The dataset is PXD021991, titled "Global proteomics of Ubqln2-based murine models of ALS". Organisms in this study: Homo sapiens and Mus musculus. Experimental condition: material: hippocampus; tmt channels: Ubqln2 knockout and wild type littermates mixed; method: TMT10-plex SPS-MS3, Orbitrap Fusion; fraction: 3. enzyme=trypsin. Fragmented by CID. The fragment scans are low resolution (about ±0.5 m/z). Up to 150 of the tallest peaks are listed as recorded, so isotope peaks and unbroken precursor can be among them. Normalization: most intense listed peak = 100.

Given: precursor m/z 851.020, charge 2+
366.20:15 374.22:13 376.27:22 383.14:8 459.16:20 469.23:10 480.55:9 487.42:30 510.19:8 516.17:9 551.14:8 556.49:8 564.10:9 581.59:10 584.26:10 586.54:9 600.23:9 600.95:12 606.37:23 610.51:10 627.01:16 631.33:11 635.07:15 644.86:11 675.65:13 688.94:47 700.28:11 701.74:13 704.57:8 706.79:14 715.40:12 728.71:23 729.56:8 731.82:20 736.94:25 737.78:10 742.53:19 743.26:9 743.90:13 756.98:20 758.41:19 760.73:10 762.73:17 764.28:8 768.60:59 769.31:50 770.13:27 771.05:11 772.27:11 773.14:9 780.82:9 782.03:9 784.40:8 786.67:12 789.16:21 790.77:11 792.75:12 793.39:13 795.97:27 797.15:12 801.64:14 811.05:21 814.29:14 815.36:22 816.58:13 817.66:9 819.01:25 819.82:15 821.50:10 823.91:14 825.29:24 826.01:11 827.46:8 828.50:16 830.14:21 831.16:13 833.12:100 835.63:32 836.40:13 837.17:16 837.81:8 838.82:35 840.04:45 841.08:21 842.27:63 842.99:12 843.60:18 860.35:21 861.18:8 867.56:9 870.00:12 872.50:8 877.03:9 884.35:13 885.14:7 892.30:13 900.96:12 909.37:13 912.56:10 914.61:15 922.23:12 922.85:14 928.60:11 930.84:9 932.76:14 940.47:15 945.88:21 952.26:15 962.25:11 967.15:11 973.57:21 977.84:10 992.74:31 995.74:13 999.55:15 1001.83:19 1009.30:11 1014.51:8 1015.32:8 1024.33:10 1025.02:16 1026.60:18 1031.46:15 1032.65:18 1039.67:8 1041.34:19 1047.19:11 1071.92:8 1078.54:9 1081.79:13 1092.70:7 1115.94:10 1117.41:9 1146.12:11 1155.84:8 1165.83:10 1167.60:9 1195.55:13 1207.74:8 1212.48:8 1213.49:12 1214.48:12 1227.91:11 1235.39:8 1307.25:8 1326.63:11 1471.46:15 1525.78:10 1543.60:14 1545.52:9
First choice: [+229.1629]-GSIIQLANGELK[+229.1629] - firm
Modified residues: a TMT 6/10/11-plex tag on the N-terminus and a TMT 6/10/11-plex tag on K12 | Calculated monoisotopic mass: 1700.0238 Da | Bond coverage: 9 of 11 | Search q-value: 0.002 | Precursor neutral mass: 1700.025 Da
Ions assigned:
374.22,b2+
376.27,y1+
459.16,a3+
469.23,b3-H2O+
487.42,y7++ or b3+
551.14,y8++
600.23,b4+
842.27,precursor-H2O++
860.35,y6+
861.18,y6+ M+1
912.56,b7+
973.57,y7+
1026.60,b8+
1195.55,b10-NH3+
1212.48,b10+
1214.48,y9+